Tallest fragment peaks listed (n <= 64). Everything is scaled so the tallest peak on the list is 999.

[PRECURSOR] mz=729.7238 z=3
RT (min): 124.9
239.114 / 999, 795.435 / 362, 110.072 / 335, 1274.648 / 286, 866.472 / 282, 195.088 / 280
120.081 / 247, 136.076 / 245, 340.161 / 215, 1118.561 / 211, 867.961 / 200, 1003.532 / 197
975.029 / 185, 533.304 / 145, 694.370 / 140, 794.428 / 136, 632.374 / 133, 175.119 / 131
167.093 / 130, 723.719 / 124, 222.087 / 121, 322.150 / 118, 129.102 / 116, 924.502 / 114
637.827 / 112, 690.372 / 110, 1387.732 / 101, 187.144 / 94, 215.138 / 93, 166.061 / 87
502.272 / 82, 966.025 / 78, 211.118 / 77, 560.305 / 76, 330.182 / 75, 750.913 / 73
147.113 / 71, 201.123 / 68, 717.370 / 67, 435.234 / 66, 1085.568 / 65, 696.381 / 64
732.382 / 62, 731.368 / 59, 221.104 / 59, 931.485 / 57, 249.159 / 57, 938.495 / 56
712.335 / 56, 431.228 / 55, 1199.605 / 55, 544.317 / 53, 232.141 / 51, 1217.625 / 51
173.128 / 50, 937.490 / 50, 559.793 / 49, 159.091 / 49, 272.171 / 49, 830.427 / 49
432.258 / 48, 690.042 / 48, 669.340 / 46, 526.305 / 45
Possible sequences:
1) THTIFSLLGVDHAYVTSIGR	very high
Modified residues: none | Calculated mass: 2186.1484 Da | Matched intensity: 75% | Bonds covered: 17 of 19 | Protein: Chloride channel protein 2 (Clcn2, Q9R0A1) | Position in protein: 816-835
Interpreted peaks: 110.072 -> imm H | 120.081 -> imm F | 136.076 -> imm Y | 173.128 -> internal SL-CO | 175.119 -> y1 | 187.144 -> internal TI-CO | 201.123 -> internal SL | 211.118 -> a2 | 215.138 -> internal TI | 221.104 -> b2-H2O | 232.141 -> y2 | 239.114 -> b2 | 322.150 -> b3-H2O | 340.161 -> b3 | 432.258 -> y4 | 435.234 -> b4-H2O | 502.272 -> y9++ | 526.305 -> b10-H2O++ | 533.304 -> y5 | 632.374 -> y6 | 637.827 -> y12++ | 669.340 -> b6-H2O | 694.370 -> y13++ | 723.719 -> precursor-H2O+++ | 750.913 -> y14++ | 794.428 -> y15++ | 795.435 -> y7 | 866.472 -> y8 | 867.961 -> y16++ | 924.502 -> y17++ | 966.025 -> y18-H2O++ | 975.029 -> y18++ | 1003.532 -> y9 | 1118.561 -> y10 | 1199.605 -> y11-H2O | 1217.625 -> y11 | 1274.648 -> y12 | 1387.732 -> y13

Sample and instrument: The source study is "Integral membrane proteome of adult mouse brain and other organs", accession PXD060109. Organism of origin: Mus musculus. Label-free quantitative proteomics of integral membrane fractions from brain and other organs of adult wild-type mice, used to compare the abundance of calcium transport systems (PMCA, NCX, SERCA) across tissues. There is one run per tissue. The sample: genotype: wild type; material: intestine; extract: integral membrane fraction (carbonate-extracted); time: adult. Digestion protease: trypsin.